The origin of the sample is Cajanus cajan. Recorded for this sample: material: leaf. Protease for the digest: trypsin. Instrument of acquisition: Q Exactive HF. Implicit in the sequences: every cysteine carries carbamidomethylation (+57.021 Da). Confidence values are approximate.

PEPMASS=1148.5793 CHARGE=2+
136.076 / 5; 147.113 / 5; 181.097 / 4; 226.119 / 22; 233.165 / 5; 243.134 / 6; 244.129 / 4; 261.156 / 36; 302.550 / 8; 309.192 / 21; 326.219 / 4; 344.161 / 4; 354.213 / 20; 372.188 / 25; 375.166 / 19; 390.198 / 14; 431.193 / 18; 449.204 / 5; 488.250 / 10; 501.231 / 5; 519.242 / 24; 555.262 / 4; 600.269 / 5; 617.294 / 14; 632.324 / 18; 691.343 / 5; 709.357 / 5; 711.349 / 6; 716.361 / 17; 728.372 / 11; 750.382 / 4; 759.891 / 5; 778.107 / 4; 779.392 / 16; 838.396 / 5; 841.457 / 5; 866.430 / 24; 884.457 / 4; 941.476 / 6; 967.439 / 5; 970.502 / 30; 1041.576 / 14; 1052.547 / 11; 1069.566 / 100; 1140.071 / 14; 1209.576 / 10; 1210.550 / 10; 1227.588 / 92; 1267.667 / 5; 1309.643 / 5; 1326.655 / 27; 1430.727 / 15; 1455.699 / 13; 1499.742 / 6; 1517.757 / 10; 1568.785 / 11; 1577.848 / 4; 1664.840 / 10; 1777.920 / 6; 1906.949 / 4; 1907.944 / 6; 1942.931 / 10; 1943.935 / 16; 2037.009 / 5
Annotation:
y1 +K	147.113
y2 +N	261.156
y3 +E	390.198
y7	866.430
y10 +PTY	1227.588
y11 +V	1326.655
y12 +E	1455.699
y13 +L	1568.785
y16 +PYN	1942.931
b4	354.213
b7 +PYN	728.372
b8 +L	841.457
b9 +E	970.502
b10 +V	1069.566
b12 +PT	1267.667
b13 +Y	1430.727
b17	1906.949
y2-NH3	244.129
y3-H2O	372.188
y10-H2O	1209.576
b7-NH3	711.349
b10-NH3	1052.547
a4	326.219
a10	1041.576
prec-NH3²⁺	1140.071
int GPA	226.119
int LE	243.134
int PYN	375.166
int PYNL	488.250
int PYNLE	617.294
int PYNLEV	716.361
imm Y	136.076
b17 iso1	1907.944
y16 iso1	1943.935
Proposed sequence: KGPAPYNLEVPTYTFLDENK
Est. probability: 0.99
Alternative assignments: none
Molecular formula: C106H158N24O33
Theoretical neutral mass: 2295.1423 Da
Precursor mass error: +0.8 ppm
Intensity explained: 73%
Protein's organism: Cajanus cajan